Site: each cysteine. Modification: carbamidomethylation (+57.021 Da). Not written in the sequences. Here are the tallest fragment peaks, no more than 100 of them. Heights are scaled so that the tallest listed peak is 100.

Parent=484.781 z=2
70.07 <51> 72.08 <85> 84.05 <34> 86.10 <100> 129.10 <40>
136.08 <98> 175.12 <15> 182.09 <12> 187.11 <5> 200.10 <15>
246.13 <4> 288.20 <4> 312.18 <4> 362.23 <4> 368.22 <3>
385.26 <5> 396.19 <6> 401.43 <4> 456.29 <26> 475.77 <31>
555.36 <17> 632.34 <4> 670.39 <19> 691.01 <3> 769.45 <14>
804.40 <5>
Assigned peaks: 175.12: y1 | 288.20: y2 | 385.26: y3 | 456.29: y4 | 555.36: y5 | 670.39: y6 | 769.45: y7 | 200.10: b2 | 368.22: y3-NH3 | 182.09: b2-H2O | 396.19: b4-H2O | 475.77: precursor-H2O^2+ | 70.07: immonium P | 72.08: immonium V | 84.05: immonium Q-NH3 | 86.10: immonium L/I
Rank 1: QAVDVAPLR
Assignment confidence: very high
Also possible: nothing close
Intensity explained: 72%
Backbone bonds with an ion: 7 of 8
Source protein: Small ribosomal subunit protein uS7 (rps-5, P49041)
Position in protein: 143-151
Taxon: Caenorhabditis elegans
Order not fixed by the main ion series: Q1-A2

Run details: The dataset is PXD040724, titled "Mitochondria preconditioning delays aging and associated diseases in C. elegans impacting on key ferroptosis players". Species: Caenorhabditis elegans. Experimental condition: material: whole worms; extract: tryptic digest of worm lysate. Protease: trypsin. Tandem mass spectra were obtained on Q Exactive.